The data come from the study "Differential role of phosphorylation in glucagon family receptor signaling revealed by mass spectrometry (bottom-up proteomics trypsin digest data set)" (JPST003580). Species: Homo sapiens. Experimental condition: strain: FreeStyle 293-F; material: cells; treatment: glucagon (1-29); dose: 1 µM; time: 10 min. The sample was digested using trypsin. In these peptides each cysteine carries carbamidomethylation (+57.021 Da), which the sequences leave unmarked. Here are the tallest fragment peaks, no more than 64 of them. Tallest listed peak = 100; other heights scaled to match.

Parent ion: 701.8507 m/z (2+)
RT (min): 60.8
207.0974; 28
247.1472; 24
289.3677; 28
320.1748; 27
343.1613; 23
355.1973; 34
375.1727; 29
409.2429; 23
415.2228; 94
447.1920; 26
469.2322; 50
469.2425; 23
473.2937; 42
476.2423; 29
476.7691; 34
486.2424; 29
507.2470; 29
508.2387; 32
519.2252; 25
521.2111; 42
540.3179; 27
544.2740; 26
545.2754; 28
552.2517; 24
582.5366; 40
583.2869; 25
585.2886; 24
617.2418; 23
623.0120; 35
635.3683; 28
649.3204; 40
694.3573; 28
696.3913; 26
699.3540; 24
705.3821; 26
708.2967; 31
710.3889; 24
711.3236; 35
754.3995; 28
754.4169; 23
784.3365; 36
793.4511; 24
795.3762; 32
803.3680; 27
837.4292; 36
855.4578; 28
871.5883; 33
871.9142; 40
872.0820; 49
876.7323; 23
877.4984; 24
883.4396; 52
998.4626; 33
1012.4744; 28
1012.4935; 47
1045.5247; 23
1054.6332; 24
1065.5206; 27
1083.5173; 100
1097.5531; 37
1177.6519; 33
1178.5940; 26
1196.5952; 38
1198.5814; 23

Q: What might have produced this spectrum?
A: VSLDPELEEALTS (0.99)

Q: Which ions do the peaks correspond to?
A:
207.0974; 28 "y2"
247.1472; 24 "?"
289.3677; 28 "?"
320.1748; 27 "?"
343.1613; 23 "?"
355.1973; 34 "?"
375.1727; 29 "?"
409.2429; 23 "?"
415.2228; 94 "b4"
447.1920; 26 "?"
469.2322; 50 "int. PELE"
469.2425; 23 "?"
473.2937; 42 "?"
476.2423; 29 "?"
476.7691; 34 "?"
486.2424; 29 "?"
507.2470; 29 "?"
508.2387; 32 "?"
519.2252; 25 "?"
521.2111; 42 "?"
540.3179; 27 "?"
544.2740; 26 "?"
545.2754; 28 "?"
552.2517; 24 "?"
582.5366; 40 "?"
583.2869; 25 "?"
585.2886; 24 "?"
617.2418; 23 "?"
623.0120; 35 "?"
635.3683; 28 "?"
649.3204; 40 "?"
694.3573; 28 "?"
696.3913; 26 "?"
699.3540; 24 "?"
705.3821; 26 "?"
708.2967; 31 "?"
710.3889; 24 "?"
711.3236; 35 "?"
754.3995; 28 "b7"
754.4169; 23 "?"
784.3365; 36 "?"
793.4511; 24 "?"
795.3762; 32 "?"
803.3680; 27 "?"
837.4292; 36 "?"
855.4578; 28 "?"
871.5883; 33 "?"
871.9142; 40 "?"
872.0820; 49 "?"
876.7323; 23 "?"
877.4984; 24 "?"
883.4396; 52 "b8"
998.4626; 33 "?"
1012.4744; 28 "b9"
1012.4935; 47 "?"
1045.5247; 23 "?"
1054.6332; 24 "?"
1065.5206; 27 "b10-H2O"
1083.5173; 100 "b10"
1097.5531; 37 "?"
1177.6519; 33 "?"
1178.5940; 26 "b11-H2O"
1196.5952; 38 "b11"
1198.5814; 23 "y11-H2O"